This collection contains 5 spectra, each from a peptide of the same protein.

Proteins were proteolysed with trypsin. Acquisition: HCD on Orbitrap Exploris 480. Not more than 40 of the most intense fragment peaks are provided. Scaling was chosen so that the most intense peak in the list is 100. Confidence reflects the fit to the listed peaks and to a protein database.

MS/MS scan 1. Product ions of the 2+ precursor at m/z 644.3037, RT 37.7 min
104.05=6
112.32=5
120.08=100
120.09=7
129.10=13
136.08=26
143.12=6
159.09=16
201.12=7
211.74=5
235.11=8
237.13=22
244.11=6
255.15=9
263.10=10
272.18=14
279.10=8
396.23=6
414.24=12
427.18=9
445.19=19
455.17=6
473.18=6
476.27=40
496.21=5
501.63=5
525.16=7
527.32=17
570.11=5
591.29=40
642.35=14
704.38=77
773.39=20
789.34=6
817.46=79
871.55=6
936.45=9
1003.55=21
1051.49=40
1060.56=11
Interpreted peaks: 237.13 [y2 +FA] | 414.24 [b4] | 527.32 [b5 +L] | 642.35 [b6 +D] | 773.39 [b7 +M] | 936.45 [b8 +Y] | 1051.49 [b9 +D] | 396.23 [b4-18] | 525.16 [int(DMYD)] | 104.05 [M immonium] | 120.08 [F immonium] | 136.08 [Y immonium]
Call: DGKLLDMYDFA, 0.99

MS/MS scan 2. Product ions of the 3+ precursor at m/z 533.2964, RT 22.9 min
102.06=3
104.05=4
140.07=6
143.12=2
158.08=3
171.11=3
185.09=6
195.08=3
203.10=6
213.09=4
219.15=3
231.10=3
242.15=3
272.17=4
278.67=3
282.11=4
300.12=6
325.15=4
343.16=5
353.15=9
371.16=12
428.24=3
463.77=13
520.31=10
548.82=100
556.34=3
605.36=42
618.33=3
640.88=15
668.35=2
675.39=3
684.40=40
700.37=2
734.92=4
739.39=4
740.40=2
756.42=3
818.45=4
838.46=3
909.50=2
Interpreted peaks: 272.17 [y2 +PR] | 556.34 [y4 +QR] | 278.67 [y4^2] | 756.42 [y6 +AE] | 428.24 [y7^2 +V] | 463.77 [y8^2 +A] | 520.31 [y9^2 +L] | 548.82 [y10^2 +G] | 605.36 [y11^2 +L] | 640.88 [y12^2 +A] | 684.40 [y13^2 +S] | 734.92 [y14^2 +T] | 231.10 [b2 +ET] | 668.35 [y5-17] | 739.39 [y6-17] | 838.46 [y7-17] | 909.50 [y8-17] | 675.39 [y13-18^2] | 213.09 [b2-18] | 300.12 [b3-18] | 371.16 [b4-18] | 102.06 [a1] | 203.10 [a2] | 143.12 [int(LG-28)] | 171.11 [int(LG)] | 242.15 [int(ALG)]
Call: ETSALGLAVAEQRPR, 0.99

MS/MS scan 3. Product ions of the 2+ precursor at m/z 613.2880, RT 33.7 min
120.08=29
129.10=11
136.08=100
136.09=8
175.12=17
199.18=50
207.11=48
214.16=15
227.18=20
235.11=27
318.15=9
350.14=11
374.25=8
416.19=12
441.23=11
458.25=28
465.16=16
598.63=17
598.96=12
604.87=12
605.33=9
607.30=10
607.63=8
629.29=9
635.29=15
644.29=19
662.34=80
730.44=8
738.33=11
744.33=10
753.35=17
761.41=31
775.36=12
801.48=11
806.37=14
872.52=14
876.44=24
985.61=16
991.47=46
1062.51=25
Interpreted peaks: 175.12 [y1 +R] | 458.25 [y3 +PW] | 605.33 [y4 +F] | 662.34 [y5 +G] | 761.41 [y6 +V] | 876.44 [y7 +D] | 991.47 [y8 +D] | 1062.51 [y9 +A] | 235.11 [b2 +YA] | 350.14 [b3 +D] | 465.16 [b4 +D] | 441.23 [y3-17] | 207.11 [a2] | 120.08 [F immonium] | 136.08 [Y immonium]
Call: YADDVGFPWR, 0.99

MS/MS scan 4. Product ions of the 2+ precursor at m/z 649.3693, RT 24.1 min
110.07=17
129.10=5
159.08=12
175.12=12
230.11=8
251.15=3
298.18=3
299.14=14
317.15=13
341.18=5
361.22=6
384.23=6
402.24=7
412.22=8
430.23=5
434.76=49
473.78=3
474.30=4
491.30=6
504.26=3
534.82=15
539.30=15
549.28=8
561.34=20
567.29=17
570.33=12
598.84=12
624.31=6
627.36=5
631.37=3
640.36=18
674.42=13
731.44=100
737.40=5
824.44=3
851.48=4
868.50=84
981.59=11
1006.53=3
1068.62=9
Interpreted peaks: 175.12 [y1 +R] | 361.22 [y3 +SV] | 474.30 [y4 +L] | 561.34 [y5 +S] | 674.42 [y6 +L] | 731.44 [y7 +G] | 868.50 [y8 +H] | 434.76 [y8^2] | 981.59 [y9 +L] | 491.30 [y9^2] | 1068.62 [y10 +S] | 534.82 [y10^2] | 570.33 [y11^2 +A] | 598.84 [y12^2 +G] | 159.08 [b2 +TG] | 230.11 [b3 +A] | 317.15 [b4 +S] | 430.23 [b5 +L] | 567.29 [b6 +H] | 624.31 [b7 +G] | 737.40 [b8 +L] | 824.44 [b9 +S] | 851.48 [y8-17] | 299.14 [b4-18] | 412.22 [b5-18] | 549.28 [b6-18] | 1006.53 [b11-18] | 402.24 [a5] | 539.30 [a6] | 640.36 [precursor-18^2] | 251.15 [int(LH)] | 110.07 [H immonium]
Call: TGASLHGLSLSVR, 0.99

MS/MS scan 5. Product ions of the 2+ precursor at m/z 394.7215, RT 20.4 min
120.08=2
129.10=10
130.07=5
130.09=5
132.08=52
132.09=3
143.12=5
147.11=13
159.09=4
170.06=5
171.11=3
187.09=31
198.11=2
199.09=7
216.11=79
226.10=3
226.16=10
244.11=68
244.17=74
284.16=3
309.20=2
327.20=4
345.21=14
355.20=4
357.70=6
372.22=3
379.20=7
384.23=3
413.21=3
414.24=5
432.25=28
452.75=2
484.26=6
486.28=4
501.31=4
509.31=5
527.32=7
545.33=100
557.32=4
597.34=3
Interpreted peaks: 147.11 [y1 +K] | 244.17 [y2 +P] | 345.21 [y3 +T] | 432.25 [y4 +S] | 545.33 [y5 +L] | 244.11 [b2 +GW] | 129.10 [y1-18] | 130.09 [y1-17] | 226.16 [y2-18] | 327.20 [y3-18] | 414.24 [y4-18] | 527.32 [y5-18] | 357.70 [y6-17^2] | 226.10 [b2-18] | 216.11 [a2] | 159.09 [W immonium]
Call: GWLSTPK, 0.99

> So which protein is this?
Uncharacterized protein (C3Y92_04395, A0A4V0YQJ5, Solidesulfovibrio carbinolicus).

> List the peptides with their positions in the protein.
YADDVGFPWR (59-68), GWLSTPK (69-75), TGASLHGLSLSVR (80-92), ETSALGLAVAEQRPR (99-113), DGKLLDMYDFA (202-212).

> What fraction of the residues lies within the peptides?
26% of the sequence (56 out of 212 residues).